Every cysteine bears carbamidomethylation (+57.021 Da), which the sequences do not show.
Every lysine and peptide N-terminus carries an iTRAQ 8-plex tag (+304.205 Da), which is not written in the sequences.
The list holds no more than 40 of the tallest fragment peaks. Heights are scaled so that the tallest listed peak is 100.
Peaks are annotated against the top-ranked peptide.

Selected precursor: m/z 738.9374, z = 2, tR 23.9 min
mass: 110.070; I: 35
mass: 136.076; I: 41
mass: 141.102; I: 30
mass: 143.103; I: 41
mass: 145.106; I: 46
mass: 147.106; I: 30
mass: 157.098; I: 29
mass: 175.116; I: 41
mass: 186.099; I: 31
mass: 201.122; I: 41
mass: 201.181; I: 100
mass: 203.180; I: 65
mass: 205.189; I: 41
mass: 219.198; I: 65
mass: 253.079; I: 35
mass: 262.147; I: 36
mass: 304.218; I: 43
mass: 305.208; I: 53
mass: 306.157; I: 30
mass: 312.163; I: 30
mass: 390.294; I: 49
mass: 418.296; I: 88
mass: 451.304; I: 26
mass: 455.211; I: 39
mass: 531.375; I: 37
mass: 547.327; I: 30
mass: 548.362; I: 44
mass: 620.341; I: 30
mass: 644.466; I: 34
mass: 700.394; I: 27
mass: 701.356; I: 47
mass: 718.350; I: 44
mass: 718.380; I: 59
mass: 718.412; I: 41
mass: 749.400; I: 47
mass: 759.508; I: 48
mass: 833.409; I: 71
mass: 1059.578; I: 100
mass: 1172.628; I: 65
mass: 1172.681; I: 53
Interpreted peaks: y1+ 175.116, y2+ 262.147, b1+ 418.296, b2+ 531.375, b3+ 644.466, y7-NH3+ 701.356, y7+ 718.380, y8+ 833.409, y10+ 1059.578
Top candidate: ILLDQATGVSR
P(correct): 99%
Mods: only the fixed ones | Calculated monoisotopic mass: 1475.8614 Da | Error: -0.8 ppm | Explained intensity: 28% | Backbone bonds with an ion: 6 of 10 | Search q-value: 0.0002 | Protein match: ELAV-like protein (Elavl3, A0A8I6ATM0) | Protein positions: 318-328 | Taxon: Rattus norvegicus | Precursor neutral mass: 1475.860 Da | Residues the ladder does not order: Q5-V9

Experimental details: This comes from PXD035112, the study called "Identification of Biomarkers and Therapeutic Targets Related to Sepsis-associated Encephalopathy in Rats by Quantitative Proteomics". Species sampled: Rattus norvegicus. Whole brains (3 pooled per tube) lysed in SDS buffer, reduced, alkylated, trypsin digested, iTRAQ 8-plex labelled, high-pH reversed-phase fractionated into 12 fractions, nano-LC C18 with data-dependent acquisition on a TripleTOF 5600. Enzyme: trypsin. Run on TripleTOF 5600.